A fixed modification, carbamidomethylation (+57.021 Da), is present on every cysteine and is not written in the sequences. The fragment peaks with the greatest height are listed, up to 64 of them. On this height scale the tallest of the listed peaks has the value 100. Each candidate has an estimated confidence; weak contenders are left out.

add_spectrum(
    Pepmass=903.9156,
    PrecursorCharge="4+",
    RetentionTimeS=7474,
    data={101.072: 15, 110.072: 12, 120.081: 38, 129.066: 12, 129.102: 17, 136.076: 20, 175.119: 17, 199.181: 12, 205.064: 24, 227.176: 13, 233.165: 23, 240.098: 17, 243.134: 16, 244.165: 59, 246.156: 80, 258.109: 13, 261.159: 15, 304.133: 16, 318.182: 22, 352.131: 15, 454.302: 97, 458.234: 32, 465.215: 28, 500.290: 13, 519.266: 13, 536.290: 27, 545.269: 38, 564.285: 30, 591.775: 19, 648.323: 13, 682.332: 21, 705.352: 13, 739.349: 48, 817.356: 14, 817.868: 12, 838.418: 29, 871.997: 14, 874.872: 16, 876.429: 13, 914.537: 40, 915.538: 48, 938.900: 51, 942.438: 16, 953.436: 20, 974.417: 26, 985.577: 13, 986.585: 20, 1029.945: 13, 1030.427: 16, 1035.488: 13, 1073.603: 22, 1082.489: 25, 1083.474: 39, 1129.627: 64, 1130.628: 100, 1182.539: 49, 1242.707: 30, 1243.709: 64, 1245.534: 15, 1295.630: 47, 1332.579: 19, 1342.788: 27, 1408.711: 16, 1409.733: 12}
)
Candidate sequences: no reliable match
Neutral mass: 3611.633 Da

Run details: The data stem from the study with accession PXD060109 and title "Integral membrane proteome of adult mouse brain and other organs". organism=Mus musculus. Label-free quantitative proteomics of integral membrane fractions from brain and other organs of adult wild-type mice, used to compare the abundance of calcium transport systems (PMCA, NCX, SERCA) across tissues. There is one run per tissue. Sample details: genotype: wild type; material: intestine; extract: integral membrane fraction (carbonate-extracted); time: adult. Protease: trypsin.